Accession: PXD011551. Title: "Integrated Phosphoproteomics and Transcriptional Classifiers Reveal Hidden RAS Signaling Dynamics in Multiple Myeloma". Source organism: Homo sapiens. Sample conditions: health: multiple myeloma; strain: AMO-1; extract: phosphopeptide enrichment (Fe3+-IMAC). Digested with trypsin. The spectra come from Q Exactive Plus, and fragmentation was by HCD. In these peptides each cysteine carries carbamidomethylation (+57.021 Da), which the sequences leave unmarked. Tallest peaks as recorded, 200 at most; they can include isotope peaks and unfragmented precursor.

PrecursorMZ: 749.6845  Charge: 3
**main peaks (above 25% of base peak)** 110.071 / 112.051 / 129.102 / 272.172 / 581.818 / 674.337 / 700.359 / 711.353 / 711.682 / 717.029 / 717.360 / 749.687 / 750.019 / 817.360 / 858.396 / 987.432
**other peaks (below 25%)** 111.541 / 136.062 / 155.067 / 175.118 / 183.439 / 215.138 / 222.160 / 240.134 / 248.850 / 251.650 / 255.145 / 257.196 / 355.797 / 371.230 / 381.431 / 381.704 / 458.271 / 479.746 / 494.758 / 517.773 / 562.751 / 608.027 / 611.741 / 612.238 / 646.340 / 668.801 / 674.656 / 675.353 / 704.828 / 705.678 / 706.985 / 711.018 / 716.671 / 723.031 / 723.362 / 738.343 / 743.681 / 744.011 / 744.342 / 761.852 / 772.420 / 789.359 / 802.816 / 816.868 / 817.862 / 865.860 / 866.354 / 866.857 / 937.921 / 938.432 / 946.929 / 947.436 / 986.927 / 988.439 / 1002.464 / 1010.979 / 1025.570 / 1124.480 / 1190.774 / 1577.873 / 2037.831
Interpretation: KKEIQNGNLHES(ph)DSESVPR, confident, 99%
Theoretical neutral mass: 2246.0329 Da; Matched intensity: 69%; Cleavages seen: 9 of 18; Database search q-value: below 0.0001; From protein: Kinectin (KTN1, Q86UP2); Taxon: Homo sapiens; Residues whose order the peaks leave open: E3-L9, S12-D13, S14-E15, S16-V17
Identified fragments:
- 110.071: imm(H)
- 129.102: b2++
- 175.118: y1
- 255.145: y2-NH3
- 257.196: b2
- 272.172: y2
- 371.230: internal-KEI
- 458.271: y4
- 562.751: y10-H3PO4++
- 581.818: b10++
- 611.741: y10++
- 612.238: y10++ M+1
- 646.340: b11++
- 674.337: y6
- 704.828: y13-H3PO4++
- 706.985: y18+++
- 717.029: precursor-H3PO4+++
- 717.360: precursor-H3PO4+++ M+1
- 743.681: precursor-H2O+++
- 744.011: precursor-NH3+++
- 744.342: precursor-NH3+++ M+1
- 749.687: precursor+++
- 750.019: precursor+++ M+1
- 761.852: y14-H3PO4++
- 858.396: y8-H3PO4
- 865.860: y15-H2O++
- 866.354: y15-NH3++
- 866.857: y15-NH3++ M+1
- 946.929: y17-H3PO4++
- 947.436: y17-H3PO4++ M+1
- 986.927: y17-H2O++
- 987.432: y9-H3PO4
- 988.439: y9-H3PO4 M+1
- 1010.979: y18-H3PO4++
- 1025.570: b9
- 1124.480: y10-H3PO4